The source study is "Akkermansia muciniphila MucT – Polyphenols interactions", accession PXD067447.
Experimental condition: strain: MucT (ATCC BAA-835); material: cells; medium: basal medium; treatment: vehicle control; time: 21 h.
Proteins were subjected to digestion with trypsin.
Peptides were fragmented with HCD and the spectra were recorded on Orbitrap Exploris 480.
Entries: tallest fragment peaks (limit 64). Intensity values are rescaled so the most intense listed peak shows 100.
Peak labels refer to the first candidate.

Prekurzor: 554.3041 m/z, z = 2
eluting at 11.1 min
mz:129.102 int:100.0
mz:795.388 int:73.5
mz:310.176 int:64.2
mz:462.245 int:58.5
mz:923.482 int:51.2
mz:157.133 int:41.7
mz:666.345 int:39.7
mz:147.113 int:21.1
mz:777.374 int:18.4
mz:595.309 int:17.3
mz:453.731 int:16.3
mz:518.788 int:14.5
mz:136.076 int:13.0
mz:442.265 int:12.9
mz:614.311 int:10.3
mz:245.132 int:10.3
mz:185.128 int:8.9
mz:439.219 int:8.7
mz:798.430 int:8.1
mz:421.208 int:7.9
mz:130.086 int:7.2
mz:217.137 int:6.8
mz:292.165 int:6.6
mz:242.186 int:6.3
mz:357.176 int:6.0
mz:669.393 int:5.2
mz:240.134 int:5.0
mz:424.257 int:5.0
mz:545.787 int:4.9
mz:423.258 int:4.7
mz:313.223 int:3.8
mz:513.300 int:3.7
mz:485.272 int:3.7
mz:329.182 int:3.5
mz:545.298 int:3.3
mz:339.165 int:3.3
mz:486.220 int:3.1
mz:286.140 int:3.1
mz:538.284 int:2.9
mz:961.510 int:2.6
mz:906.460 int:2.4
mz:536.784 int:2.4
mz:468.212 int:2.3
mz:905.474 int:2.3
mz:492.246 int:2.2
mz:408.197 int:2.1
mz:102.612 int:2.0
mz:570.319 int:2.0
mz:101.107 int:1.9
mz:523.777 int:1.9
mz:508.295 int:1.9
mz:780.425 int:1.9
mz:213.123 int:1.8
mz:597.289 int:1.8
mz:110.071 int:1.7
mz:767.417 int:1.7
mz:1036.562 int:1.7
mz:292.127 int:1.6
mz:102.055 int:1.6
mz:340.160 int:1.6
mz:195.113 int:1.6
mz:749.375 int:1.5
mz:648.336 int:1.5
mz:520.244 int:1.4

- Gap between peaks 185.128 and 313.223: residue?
  Taking the difference yields 128.095, in agreement with lysine (K), residue mass 128.095.

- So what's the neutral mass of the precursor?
  1106.594 Da [(m/z − 1.00728) × 2].

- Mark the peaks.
  y1-H2O+ (129.102), y7+ (795.388), y2+ (310.176), y8++ (462.245), y8+ (923.482), a2+ (157.133), y6+ (666.345), y1+ (147.113), y7-H2O+ (777.374), y5+ (595.309), y8-NH3++ (453.731), y9++ (518.788), imm. Y (136.076), b4+ (442.265), b2+ (185.128), y3+ (439.219), b8+ (798.430), y3-H2O+ (421.208), y1-NH3+ (130.086), y2-H2O+ (292.165), LK internal (242.186), EAGV internal (357.176), b7+ (669.393), b4-H2O+ (424.257), precursor-NH3++ (545.787), b3+ (313.223), b5+ (513.300), KEA internal (329.182), precursor-H2O++ (545.298), GVE internal (286.140), y4+ (538.284), y8-NH3+ (906.460), y8-H2O+ (905.474), b6+ (570.319), imm. K (101.107), b8-H2O+ (780.425), y9+ (1036.562), imm. E (102.055), y6-H2O+ (648.336)

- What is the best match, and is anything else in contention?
  ALKEAGVEYK
Posterior probability: 0.90
Other possibilities: n/a

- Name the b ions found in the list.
  b2, b3, b4, b5, b6, b7 and b8.

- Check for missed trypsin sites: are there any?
  After K3; 1 in total.